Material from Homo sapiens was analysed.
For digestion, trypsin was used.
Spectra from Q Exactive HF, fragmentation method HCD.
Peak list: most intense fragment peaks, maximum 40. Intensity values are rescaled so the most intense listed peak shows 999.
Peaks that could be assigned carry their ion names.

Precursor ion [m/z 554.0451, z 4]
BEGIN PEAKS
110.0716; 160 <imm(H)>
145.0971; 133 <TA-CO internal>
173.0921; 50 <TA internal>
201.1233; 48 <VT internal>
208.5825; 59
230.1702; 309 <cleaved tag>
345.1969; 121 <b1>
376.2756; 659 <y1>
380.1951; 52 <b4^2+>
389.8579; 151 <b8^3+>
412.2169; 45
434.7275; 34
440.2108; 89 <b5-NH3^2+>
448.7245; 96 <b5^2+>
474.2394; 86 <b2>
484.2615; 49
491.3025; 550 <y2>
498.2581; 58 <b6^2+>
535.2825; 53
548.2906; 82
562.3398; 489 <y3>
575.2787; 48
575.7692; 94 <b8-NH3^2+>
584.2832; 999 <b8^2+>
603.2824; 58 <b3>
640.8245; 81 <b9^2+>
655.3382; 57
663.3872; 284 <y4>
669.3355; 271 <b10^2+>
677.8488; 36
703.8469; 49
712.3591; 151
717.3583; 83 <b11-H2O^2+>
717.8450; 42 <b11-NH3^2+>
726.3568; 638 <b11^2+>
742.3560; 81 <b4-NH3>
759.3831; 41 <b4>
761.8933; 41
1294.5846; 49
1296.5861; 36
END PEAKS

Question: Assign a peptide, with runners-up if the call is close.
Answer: [TMT6plex]-DEERHVGDLGNVTADK[TMT6plex] (secure, 99%)

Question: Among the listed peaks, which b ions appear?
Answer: b1, b2, b3, b4, b5, b6, b8, b9, b10 and b11.

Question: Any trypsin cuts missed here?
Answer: Cleavage was missed after R4, for a total of 1.

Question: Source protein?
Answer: Superoxide dismutase [Cu-Zn] (SOD1, P00441), residues 77 to 92.

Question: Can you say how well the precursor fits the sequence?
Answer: Since the calculated m/z is 554.0445, the error works out to +1.0 ppm.